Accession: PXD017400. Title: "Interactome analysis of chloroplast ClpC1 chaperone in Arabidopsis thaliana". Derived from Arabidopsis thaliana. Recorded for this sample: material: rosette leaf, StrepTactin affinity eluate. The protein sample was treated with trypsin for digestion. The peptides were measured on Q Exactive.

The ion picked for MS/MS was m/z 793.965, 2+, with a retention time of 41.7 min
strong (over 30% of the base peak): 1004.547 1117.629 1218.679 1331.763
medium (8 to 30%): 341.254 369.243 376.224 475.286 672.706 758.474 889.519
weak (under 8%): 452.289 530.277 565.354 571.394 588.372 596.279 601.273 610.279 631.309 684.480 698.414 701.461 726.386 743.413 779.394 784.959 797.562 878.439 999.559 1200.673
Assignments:
- y4+, 376.224
- y5+, 475.286
- y6+, 588.372
- y7+, 701.461
- y8+, 758.474
- y9+, 889.519
- y10+, 1004.547
- y11+, 1117.629
- y12+, 1218.679
- y13+, 1331.763
- b3+, 369.243
- b6+, 698.414
- b9+, 999.559
- y12-H2O+, 1200.673
- b4-H2O+, 452.289
- a3+, 341.254
- p-H2O++, 784.959
Best match: K[Formyl]VITLDMGLLVAGTK
Assignment confidence: tentative
Could also be: [Formyl]-KVITLDMGLLVAGTK [doubtful]
Protein: Chaperone protein ClpC1, chloroplastic (CLPC1, Q9FI56)
Taxon: Arabidopsis thaliana